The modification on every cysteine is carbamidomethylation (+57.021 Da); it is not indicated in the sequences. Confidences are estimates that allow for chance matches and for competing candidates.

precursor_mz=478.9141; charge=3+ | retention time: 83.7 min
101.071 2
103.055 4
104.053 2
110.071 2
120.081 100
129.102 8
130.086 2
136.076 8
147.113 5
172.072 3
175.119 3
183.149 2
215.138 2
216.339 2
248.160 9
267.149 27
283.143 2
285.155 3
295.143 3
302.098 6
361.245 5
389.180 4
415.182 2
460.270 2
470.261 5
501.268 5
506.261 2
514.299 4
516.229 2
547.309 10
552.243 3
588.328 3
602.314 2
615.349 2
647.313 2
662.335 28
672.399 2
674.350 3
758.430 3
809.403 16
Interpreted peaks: {"147.11": "y1+", "501.27": "y4+", "602.31": "y5+", "389.18": "b3+", "552.24": "b4+", "129.10": "y1-H2O+", "130.09": "y1-NH3+", "101.07": "Q immonium", "136.08": "Y immonium"}
Suggested sequence: PYQYPALTPEQK
Match probability: 90%
PTMs: none; Theoretical neutral mass: 1433.7191 Da; Error: +1.0 ppm; Residues whose order the peaks leave open: P1-Q3, P5-L7, P9-Q11
Likely interfering peptide: FFDGELTK, charge 2, m/z 478.74; its peaks: y2+ 248.16, b2+ 295.14, y3+ 361.25, y5+ 547.31, y6+ 662.34, y7+ 809.40

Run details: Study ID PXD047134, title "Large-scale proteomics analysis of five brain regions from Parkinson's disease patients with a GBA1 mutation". Sample source (organism): Homo sapiens. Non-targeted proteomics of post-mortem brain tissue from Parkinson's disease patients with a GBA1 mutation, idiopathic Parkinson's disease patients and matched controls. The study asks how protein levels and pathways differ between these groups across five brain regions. The sample: material: brain tissue; clinical group: idiopathic Parkinson's disease. Digestion enzyme: trypsin. MS instrument: Q Exactive HF | fragmentation: HCD.